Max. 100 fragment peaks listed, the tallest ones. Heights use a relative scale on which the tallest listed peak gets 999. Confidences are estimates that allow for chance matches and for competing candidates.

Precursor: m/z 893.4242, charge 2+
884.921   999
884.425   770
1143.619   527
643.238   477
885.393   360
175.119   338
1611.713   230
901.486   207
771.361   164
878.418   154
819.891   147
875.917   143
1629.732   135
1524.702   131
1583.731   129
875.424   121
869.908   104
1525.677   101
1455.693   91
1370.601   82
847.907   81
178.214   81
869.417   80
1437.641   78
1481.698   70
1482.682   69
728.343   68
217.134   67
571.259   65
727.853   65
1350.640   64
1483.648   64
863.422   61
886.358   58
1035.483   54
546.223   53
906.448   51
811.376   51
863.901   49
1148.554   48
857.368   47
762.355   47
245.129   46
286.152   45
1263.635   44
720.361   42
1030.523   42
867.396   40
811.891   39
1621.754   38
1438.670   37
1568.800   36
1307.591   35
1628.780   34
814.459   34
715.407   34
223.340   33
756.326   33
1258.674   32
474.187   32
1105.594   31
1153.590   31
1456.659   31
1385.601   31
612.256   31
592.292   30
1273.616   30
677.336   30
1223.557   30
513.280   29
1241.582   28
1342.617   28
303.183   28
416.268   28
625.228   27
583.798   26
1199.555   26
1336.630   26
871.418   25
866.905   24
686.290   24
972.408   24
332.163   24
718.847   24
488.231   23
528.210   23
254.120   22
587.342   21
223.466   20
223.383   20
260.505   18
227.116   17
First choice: FPSSSDLESVQGNIQR with a sodium ion in place of a proton (+21.982 Da); the site is not settled
Confidence: 90%
Alternative assignments: none close
Peaks accounted for: {"y1": 175.119, "a2": 217.134, "b2-H2O": 227.116, "b2": 245.129, "y2-NH3": 286.152, "y2": 303.183, "b3": 332.163, "y3": 416.268, "y4-NH3": 513.280, "b6-H2O": 625.228, "b6": 643.238, "y13-H2O 2+": 718.847, "y13 2+": 727.853, "b7": 756.326, "y14-H2O 2+": 762.355, "y14 2+": 771.361, "y15-NH3 2+": 811.376, "y7": 814.459, "y15 2+": 819.891, "p-H2O 2+": 884.425, "p-NH3 2+": 884.921, "y8": 901.486, "b9": 972.408, "y9": 1030.523, "y10": 1143.619, "y12-NH3": 1350.640, "b13": 1370.601, "y13-NH3": 1437.641, "b14": 1483.648, "y14-NH3": 1524.702, "b15": 1611.713, "y15-NH3": 1621.754}

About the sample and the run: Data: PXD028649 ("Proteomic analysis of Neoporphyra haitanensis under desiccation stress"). Sample origin: Pyropia haitanensis. Sample conditions: material: thalli; treatment: desiccation to 5% relative water content. Proteolysis was carried out with trypsin. How were the spectra acquired? On Orbitrap Fusion Lumos, using HCD.